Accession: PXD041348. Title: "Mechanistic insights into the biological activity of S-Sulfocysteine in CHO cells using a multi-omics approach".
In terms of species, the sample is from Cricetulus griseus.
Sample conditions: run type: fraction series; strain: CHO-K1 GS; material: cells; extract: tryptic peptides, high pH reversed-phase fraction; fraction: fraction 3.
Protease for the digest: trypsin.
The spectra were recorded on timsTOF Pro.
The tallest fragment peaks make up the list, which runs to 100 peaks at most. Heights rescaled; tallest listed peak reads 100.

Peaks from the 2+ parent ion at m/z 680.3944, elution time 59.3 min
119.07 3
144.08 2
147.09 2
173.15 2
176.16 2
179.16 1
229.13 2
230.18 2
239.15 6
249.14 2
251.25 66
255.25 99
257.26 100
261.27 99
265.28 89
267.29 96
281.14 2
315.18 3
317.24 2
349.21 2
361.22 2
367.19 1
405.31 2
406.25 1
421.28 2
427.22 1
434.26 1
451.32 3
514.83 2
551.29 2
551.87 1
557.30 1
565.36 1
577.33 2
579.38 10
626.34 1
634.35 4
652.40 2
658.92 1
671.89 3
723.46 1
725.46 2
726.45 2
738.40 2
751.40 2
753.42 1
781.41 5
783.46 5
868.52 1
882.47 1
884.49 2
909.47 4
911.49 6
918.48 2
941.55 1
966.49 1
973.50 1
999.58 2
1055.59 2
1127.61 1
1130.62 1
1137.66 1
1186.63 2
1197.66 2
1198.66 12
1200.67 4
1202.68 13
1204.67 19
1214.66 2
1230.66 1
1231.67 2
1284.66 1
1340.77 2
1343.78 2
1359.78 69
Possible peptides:
* (+304.21)-GSQGFQK(+304.21) 90%
PTMs: a TMTpro tag on the N-terminus and a TMTpro tag on K7
Elemental formula: C48[13C]14H100N12[15N]4O17
Matched intensity: 5%
Cleavages seen: 4 of 6
Order not shown by the fragments: G1-Q3
What each peak is: {"421.28": "a2", "451.32": "y1", "577.33": "b3", "579.38": "y2", "634.35": "b4", "671.89": "precursor-NH3++", "726.45": "y3", "753.42": "a5", "781.41": "b5", "783.46": "y4", "909.47": "b6"}